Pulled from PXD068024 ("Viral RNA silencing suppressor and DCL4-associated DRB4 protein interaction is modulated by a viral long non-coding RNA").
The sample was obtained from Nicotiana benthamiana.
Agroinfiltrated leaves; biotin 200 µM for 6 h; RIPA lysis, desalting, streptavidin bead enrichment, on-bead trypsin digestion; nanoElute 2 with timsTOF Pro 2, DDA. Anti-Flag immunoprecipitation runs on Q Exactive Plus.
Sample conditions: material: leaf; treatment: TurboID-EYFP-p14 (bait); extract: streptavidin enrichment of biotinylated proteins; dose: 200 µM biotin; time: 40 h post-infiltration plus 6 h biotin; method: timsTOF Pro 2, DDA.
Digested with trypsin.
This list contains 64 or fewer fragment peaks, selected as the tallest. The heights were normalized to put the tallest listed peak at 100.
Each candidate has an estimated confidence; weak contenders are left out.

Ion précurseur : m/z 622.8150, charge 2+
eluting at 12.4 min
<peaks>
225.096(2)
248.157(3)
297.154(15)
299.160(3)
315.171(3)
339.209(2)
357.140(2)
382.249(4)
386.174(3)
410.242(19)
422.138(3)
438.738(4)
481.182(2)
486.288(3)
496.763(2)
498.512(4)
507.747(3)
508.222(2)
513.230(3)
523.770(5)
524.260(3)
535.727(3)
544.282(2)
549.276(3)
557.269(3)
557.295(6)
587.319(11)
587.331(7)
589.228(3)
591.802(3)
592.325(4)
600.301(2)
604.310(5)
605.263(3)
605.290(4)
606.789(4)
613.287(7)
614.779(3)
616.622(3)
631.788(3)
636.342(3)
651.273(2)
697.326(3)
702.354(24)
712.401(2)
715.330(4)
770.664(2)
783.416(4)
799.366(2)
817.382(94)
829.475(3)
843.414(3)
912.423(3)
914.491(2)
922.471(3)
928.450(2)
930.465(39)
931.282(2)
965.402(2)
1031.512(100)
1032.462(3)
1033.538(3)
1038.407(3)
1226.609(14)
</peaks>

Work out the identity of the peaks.
297.154: b3-H2O, 315.171: b3, 410.242: b4-H2O, 507.747: y10-NH3++, 587.331: y6, 697.326: b7-H2O, 702.354: y7, 715.330: b7, 799.366: y8-H2O, 817.382: y8, 928.450: b9, 930.465: y9, 1031.512: y10

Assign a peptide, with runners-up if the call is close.
NVTIDDGNVAAR [99%]

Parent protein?
Kelch domain-containing protein 4 (LOC104225714, A0A1U7WB50, Nicotiana sylvestris), residues 411 to 422 (not unique: other genes encoding it, 1).

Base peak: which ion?
Ion y10 is the peak at m/z 1031.512: the last 10 residues (TIDDGNVAAR), charge 1+.